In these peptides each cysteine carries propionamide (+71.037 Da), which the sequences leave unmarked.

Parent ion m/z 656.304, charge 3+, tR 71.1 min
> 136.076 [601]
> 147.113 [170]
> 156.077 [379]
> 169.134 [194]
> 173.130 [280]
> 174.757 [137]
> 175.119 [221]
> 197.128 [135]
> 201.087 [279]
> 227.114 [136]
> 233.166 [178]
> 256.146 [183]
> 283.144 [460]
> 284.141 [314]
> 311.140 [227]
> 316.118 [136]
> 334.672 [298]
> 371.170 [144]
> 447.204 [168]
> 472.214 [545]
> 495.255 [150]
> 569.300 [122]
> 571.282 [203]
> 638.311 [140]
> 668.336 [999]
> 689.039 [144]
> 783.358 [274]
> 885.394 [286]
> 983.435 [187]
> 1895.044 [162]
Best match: YFAPWYGVAEDPVTGSAH
Certainty: 0.99
Alternatives: none close
Molecular formula: C93H123N21O27; Theoretical neutral mass: 1965.8897 Da; Share of listed intensity explained: 77%; Bond coverage: 10 of 17; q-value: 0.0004; Source protein: Phenazine biosynthesis-like domain-containing protein (PBLD, Q2HJF4); Residues: 217-234; Taxon: Bos taurus; Observed mass: 1965.890 Da; Cleavage: one end was not made by the enzyme; Order not shown by the fragments: Y1-F2, A3-G7, A9-E10, G15-S16
Peak annotations: 156.08 y1, 227.11 y2, 371.17 y4, 472.21 y5, 571.28 y6, 668.34 y7, 334.67 y7^2+, 783.36 y8, 983.44 y10, 311.14 b2, 885.39 b7, 283.14 a2, 169.13 internal-PV-CO, 197.13 internal-PV, 201.09 internal-AE, 256.15 internal-PW-CO, 284.14 internal-PW, 447.20 internal-PWY, 136.08 immonium Y

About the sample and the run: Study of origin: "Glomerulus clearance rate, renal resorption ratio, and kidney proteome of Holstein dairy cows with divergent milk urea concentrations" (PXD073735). Organism(s): Bos taurus. The sample: strain: German Holstein; material: kidney cortex and medulla; medium: total mixed ration, 15% crude protein. Digestion of the proteins employed trypsin. Spectrometer: Q Exactive HF.